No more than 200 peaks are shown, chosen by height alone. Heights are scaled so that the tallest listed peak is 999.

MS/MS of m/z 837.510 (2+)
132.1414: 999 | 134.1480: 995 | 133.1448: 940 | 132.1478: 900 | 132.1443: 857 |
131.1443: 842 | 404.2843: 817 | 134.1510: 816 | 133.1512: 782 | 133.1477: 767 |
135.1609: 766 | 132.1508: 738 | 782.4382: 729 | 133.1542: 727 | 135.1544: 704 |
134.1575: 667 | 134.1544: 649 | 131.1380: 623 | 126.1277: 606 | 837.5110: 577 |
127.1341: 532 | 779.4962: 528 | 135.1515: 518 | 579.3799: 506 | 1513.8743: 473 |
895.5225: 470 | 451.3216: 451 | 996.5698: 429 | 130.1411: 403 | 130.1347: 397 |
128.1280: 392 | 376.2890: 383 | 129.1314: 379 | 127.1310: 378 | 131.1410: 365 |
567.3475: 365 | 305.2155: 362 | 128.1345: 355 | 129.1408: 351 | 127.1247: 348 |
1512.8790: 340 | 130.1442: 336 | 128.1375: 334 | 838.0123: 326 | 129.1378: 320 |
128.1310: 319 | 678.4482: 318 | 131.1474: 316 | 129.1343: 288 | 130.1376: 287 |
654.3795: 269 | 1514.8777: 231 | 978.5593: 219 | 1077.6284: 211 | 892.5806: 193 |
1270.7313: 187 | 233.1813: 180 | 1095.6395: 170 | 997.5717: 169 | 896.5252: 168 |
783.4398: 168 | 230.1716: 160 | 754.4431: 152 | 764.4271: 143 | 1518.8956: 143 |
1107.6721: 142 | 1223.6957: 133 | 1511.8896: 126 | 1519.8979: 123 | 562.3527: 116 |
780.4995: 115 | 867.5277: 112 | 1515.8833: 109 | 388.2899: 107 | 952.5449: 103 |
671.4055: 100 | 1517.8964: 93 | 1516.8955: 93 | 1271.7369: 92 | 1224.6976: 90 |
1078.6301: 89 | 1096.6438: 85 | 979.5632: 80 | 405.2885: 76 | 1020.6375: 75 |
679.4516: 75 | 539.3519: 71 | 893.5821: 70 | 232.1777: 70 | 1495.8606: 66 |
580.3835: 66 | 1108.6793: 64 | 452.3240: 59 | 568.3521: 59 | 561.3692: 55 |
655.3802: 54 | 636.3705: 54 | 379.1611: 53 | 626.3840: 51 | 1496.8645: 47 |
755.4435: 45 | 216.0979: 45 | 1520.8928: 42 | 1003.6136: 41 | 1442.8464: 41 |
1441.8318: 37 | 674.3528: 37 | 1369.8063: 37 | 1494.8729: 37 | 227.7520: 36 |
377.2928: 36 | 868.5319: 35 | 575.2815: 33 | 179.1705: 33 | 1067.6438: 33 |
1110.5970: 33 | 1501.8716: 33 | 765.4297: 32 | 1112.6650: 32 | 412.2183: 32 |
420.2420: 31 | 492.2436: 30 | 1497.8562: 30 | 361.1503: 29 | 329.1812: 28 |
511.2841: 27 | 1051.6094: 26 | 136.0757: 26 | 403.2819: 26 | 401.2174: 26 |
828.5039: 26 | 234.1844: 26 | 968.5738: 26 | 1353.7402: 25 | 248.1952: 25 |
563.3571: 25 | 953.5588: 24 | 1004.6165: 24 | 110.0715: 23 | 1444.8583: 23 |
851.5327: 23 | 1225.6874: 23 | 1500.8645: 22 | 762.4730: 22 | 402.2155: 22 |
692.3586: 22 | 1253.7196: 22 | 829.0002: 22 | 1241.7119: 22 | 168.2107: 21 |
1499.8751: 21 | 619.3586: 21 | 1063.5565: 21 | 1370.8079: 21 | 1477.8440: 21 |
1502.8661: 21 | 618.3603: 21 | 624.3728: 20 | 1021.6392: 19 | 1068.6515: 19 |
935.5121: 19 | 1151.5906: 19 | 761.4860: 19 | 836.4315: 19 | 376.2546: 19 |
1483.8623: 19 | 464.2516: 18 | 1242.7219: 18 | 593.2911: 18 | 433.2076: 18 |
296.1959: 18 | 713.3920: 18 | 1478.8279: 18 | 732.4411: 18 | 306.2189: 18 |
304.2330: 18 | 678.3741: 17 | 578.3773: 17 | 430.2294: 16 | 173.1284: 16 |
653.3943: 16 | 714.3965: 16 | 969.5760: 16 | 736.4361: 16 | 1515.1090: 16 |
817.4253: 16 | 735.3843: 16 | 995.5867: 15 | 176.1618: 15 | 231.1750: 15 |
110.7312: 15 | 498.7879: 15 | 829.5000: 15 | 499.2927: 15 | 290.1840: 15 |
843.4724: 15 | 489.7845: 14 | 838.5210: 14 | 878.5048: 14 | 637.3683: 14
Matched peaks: y1 +K(tmtpro) at 451.32, y2 +Q at 579.38, y3 +V at 678.45, y4 +T at 779.50, y5 +I at 892.58, y6 +Q at 1020.64, y7 +S at 1107.67, y8 +Y at 1270.73, b1 +(tmtpro)-V at 404.28, b2 +Y at 567.35, b3 +S at 654.38, b4 +Q at 782.44, b5 +I at 895.52, b6 +T at 996.57, b7 +V at 1095.64, b8 +Q at 1223.70, y2-18 at 561.37, y2-17 at 562.35, y4-18 at 761.49, y4-17 at 762.47, y6-17 at 1003.61, y8-17 at 1253.72, b3-18 at 636.37, b4-18 at 764.43, b6-18 at 978.56, b7-18 at 1077.63, a1 at 376.29, a2 at 539.35, a3 at 626.38, a4 at 754.44, a5 at 867.53, a6 at 968.57, a7 at 1067.64, precursor-18(2+) at 828.50, precursor(2+) at 837.51, internal SQ at 216.10, internal SQI at 329.18, internal YSQ-18 at 361.15, internal YSQ at 379.16, internal SQIT at 430.23, internal YSQI at 492.24, imm. Y at 136.08, tag ion at 305.22, tag reporter at 126.13, tag reporter at 127.12, tag reporter at 127.13, tag reporter at 127.13, tag reporter at 128.13, tag reporter at 128.13, tag reporter at 128.13, tag reporter at 128.14, tag reporter at 129.13, tag reporter at 129.13, tag reporter at 129.14, tag reporter at 129.14, tag reporter at 130.13, tag reporter at 130.14, tag reporter at 130.14, tag reporter at 130.14, tag reporter at 131.14, tag reporter at 131.14, tag reporter at 131.14, tag reporter at 131.15, tag reporter at 132.14, tag reporter at 132.14, tag reporter at 132.15, tag reporter at 132.15, tag reporter at 133.14, tag reporter at 133.15, tag reporter at 133.15, tag reporter at 133.15, tag reporter at 134.15, tag reporter at 134.15, tag reporter at 134.15, tag reporter at 134.16, tag reporter at 135.15, tag reporter at 135.15, tag reporter at 135.16, tag ion 13C at 306.22, a1 13C at 377.29, b1 13C at 405.29, y1 13C at 452.32, y2-17 13C at 563.36, b2 13C at 568.35, y2 13C at 580.38, b3-18 13C at 637.37, b3 13C at 655.38, y3 13C at 679.45, a4 13C at 755.44, b4-18 13C at 765.43, y4 13C at 780.50, b4 13C at 783.44, precursor-18(2+) 13C at 829.00, precursor-18(2+) 13C2 at 829.50, precursor(2+) 13C at 838.01, precursor(2+) 13C2 at 838.52, a5 13C at 868.53, y5 13C at 893.58, b5 13C at 896.53, a6 13C at 969.58, b6-18 13C at 979.56, b6 13C at 997.57, y6-17 13C at 1004.62, y6 13C at 1021.64, a7 13C at 1068.65, b7-18 13C at 1078.63, b7 13C at 1096.64, y7 13C at 1108.68, b8 13C at 1224.70, y8 13C at 1271.74
Possible peptides:
* (tmtpro)-VYSQITVQK(tmtpro): 99%
Mods: a TMTpro tag on the N-terminus and a TMTpro tag on K9; Share of listed intensity explained: 88%; Cleavages seen: 8 of 8; Protein: Epidermal growth factor receptor kinase substrate 8 (EPS8, Q12929); Location: 773-781; Organism: Homo sapiens; Precursor neutral mass: 1673.005 Da; Residues the ladder does not order: none

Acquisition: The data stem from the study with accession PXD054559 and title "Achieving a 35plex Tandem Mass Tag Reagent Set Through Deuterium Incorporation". The sample comes from Homo sapiens. Experimental condition: material: cells. Digestion was done with trypsin. Precursors were fragmented using HCD.